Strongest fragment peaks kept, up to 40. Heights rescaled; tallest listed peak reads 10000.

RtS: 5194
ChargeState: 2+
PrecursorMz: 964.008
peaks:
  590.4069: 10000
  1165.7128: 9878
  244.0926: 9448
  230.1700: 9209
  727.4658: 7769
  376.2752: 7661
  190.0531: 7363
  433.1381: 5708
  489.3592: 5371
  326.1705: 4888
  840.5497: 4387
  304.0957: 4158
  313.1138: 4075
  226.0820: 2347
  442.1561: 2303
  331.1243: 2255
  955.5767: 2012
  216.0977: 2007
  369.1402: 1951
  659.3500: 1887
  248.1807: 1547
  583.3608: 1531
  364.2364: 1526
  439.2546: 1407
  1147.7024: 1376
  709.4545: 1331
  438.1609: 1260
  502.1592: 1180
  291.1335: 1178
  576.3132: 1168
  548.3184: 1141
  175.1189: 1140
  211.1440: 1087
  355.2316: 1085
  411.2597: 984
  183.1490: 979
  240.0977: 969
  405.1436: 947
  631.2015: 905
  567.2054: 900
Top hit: (+42.01)-M(+15.99)NESEIPIDIHTLK(+229.16) (confident, 99%)
PTMs: acetylation on the N-terminus, oxidation on M1 and a TMT 6/10/11-plex tag on K14; Elemental formula: C81[13C]4H140N19[15N]O28S; Bonds covered: 10 of 13; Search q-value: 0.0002; Organism: Drosophila melanogaster; Measured neutral mass: 1926.001 Da; Residues the ladder does not order: S4-I6, P7-I8
Ions assigned: {"183.1490": "IP-CO internal", "190.0531": "b1", "211.1440": "IP internal", "216.0977": "NE-CO internal", "226.0820": "NE-H2O internal", "230.1700": "intact tag", "240.0977": "b2-CH4SO", "244.0926": "NE internal", "304.0957": "b2", "313.1138": "NES-H2O internal", "326.1705": "PID internal", "331.1243": "NES internal", "369.1402": "b3-CH4SO", "376.2752": "y1", "405.1436": "a3", "433.1381": "b3", "439.2546": "IPID internal", "489.3592": "y2", "502.1592": "b4-H2O", "576.3132": "PIDIH internal", "583.3608": "y8++", "590.4069": "y3", "631.2015": "b5-H2O", "709.4545": "y4-H2O", "727.4658": "y4", "840.5497": "y5", "955.5767": "y6", "1147.7024": "y8-H2O", "1165.7128": "y8"}

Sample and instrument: The analysed material came from Drosophila melanogaster. Proteolytic enzyme: trypsin. Mass spectrometer: Orbitrap Fusion. Fragmentation method: HCD.